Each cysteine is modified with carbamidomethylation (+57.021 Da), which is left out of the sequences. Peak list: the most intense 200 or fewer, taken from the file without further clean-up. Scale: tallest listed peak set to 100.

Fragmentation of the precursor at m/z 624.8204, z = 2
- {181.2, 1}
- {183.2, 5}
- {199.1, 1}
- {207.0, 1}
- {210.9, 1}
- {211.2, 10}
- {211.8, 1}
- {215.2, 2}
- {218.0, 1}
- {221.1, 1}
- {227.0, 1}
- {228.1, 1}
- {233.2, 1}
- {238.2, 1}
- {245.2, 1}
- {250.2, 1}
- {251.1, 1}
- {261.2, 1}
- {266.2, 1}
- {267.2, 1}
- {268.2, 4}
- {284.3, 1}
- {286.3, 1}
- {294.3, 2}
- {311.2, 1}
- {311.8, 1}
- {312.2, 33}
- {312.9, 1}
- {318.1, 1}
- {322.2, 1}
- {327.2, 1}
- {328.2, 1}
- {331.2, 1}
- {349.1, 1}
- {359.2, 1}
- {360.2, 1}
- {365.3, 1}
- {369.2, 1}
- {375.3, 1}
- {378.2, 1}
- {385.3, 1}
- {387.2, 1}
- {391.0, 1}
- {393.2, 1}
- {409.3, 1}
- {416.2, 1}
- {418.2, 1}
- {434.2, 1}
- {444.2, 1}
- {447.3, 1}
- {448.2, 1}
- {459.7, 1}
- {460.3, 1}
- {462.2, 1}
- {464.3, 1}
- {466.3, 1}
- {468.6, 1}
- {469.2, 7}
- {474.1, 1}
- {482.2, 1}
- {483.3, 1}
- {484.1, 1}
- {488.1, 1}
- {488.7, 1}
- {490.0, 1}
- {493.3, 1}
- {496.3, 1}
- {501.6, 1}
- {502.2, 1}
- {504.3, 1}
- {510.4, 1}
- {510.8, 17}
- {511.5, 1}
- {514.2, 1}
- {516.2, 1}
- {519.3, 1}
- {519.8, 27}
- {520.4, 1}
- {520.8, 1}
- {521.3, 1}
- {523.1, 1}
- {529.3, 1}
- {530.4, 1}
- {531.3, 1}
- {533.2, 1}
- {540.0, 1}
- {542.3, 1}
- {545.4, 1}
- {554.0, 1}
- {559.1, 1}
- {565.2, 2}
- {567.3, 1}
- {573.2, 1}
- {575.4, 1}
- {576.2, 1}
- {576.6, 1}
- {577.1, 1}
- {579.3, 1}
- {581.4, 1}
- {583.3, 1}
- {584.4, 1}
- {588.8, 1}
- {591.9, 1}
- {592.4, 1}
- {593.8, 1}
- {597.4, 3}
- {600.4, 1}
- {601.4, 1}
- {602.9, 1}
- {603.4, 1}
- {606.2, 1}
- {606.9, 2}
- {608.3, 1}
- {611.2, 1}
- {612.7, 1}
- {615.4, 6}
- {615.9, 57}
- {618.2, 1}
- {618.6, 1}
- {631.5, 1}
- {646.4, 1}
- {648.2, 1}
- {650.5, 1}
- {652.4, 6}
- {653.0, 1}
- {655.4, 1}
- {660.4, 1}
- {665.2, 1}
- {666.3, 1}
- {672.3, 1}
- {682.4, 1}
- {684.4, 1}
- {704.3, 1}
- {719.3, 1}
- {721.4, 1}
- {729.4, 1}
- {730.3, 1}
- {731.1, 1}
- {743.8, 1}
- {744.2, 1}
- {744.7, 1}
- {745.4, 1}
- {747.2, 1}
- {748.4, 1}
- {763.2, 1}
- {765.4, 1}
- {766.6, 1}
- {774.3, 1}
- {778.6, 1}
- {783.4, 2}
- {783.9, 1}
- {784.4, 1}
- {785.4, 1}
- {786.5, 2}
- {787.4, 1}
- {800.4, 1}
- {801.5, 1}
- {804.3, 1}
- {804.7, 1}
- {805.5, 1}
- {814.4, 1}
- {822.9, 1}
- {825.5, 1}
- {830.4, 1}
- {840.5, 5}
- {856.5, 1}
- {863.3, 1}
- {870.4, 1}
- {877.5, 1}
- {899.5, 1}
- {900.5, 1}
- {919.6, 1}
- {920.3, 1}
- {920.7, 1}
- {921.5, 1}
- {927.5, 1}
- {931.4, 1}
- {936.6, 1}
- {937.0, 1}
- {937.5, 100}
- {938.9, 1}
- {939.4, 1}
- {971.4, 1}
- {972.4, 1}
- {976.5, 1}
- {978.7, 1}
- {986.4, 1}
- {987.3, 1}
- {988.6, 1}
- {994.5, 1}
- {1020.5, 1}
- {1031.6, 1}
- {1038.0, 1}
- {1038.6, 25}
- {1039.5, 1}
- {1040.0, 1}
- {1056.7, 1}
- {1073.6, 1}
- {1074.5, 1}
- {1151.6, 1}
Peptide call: PLTPGMSTAAFR [0.99]
Mods: none
Calculated mass: 1247.6332 Da
Error: -5.6 ppm
Protein match: Uncharacterized protein (AB1Y20_017598, A0AB34JKP4)
Position in protein: 2-13
Species: Prymnesium parvum
Marked peaks:
ion	m/z
a2	183.2
b2	211.2
b3	312.2
y9 2+	469.2
y10-H2O 2+	510.8
y10 2+	519.8
b6	597.4
prec-H2O 2+	615.9
y6	652.4
y7	783.4
y8	840.5
y9	937.5
y10	1038.6
y10 isotope	1039.5

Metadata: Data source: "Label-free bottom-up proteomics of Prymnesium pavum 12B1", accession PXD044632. Source organism: Prymnesium parvum. Sample details: strain: 12B1; material: lyophilized cell pellet; extract: tryptic peptides (urea/SDS lysate). Digestion of the proteins employed trypsin. Instrument used: Orbitrap Fusion. Fragmentation used: CID. Fragment tolerance: 0.5 m/z.